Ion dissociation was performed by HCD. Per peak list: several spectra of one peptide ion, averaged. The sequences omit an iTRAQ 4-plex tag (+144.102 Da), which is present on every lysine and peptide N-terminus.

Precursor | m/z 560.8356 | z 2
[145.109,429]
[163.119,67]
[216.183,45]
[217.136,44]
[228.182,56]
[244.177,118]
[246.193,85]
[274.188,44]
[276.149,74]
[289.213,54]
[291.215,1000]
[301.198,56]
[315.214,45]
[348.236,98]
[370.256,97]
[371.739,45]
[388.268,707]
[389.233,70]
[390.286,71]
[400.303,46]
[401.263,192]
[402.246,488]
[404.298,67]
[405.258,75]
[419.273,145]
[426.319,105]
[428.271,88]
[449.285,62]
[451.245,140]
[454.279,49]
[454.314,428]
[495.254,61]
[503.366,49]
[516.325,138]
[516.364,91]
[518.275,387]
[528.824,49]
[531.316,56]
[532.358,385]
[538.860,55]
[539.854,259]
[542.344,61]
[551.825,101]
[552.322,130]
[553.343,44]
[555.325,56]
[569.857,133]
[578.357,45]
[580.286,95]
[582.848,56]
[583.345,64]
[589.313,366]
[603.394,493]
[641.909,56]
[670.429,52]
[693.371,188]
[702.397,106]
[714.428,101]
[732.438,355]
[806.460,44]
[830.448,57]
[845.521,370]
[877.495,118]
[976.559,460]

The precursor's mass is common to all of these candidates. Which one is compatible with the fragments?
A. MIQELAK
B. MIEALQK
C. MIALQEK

B, that is, MIEALQK.

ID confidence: secure
Fragment matches: intact tag at 145.109; y1-NH3 at 274.188; b1 at 276.149; y1 at 291.215; b2 at 389.233; y2-H2O at 401.263; y2-NH3 at 402.246; y2 at 419.273; b3 at 518.275; y3 at 532.358; prec-H2O^2 at 551.825; prec-NH3^2 at 552.322; b4 at 589.313; y4 at 603.394; b5 at 702.397; y5-H2O at 714.428; y5 at 732.438; b6 at 830.448; y6 at 845.521